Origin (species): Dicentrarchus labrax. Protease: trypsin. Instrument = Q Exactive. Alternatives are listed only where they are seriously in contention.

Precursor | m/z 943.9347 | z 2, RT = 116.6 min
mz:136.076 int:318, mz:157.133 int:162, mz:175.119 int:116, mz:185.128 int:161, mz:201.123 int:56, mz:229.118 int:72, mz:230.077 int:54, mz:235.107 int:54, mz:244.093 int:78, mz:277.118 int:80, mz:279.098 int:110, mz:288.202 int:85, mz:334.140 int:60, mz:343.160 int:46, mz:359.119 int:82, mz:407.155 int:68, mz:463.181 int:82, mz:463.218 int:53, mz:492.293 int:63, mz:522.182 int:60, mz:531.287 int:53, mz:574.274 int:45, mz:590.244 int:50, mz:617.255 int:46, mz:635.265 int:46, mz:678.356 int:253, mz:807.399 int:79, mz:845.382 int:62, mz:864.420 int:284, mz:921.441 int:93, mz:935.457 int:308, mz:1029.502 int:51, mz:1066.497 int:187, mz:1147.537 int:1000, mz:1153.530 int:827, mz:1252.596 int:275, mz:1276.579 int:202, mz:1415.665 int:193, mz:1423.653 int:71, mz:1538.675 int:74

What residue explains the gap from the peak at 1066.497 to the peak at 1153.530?
A difference of 87.033 is observed; it matches serine (S), residue mass 87.032.

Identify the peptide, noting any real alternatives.
LDGGEYVSMAGEFNELR 0.99

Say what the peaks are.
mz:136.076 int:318 immonium Y, mz:157.133 int:162 n/a, mz:175.119 int:116 y1, mz:185.128 int:161 n/a, mz:201.123 int:56 a2, mz:229.118 int:72 b2, mz:230.077 int:54 internal-DGG, mz:235.107 int:54 n/a, mz:244.093 int:78 internal-NE, mz:277.118 int:80 internal-EF, mz:279.098 int:110 n/a, mz:288.202 int:85 y2, mz:334.140 int:60 internal-GEF, mz:343.160 int:46 b4, mz:359.119 int:82 internal-DGGE, mz:407.155 int:68 internal-GGEY, mz:463.181 int:82 n/a, mz:463.218 int:53 n/a, mz:492.293 int:63 n/a, mz:522.182 int:60 n/a, mz:531.287 int:53 y4, mz:574.274 int:45 n/a, mz:590.244 int:50 n/a, mz:617.255 int:46 b6-H2O, mz:635.265 int:46 b6, mz:678.356 int:253 y5, mz:807.399 int:79 y6, mz:845.382 int:62 n/a, mz:864.420 int:284 y7, mz:921.441 int:93 n/a, mz:935.457 int:308 y8, mz:1029.502 int:51 n/a, mz:1066.497 int:187 y9, mz:1147.537 int:1000 n/a, mz:1153.530 int:827 y10, mz:1252.596 int:275 y11, mz:1276.579 int:202 n/a, mz:1415.665 int:193 y12, mz:1423.653 int:71 n/a, mz:1538.675 int:74 n/a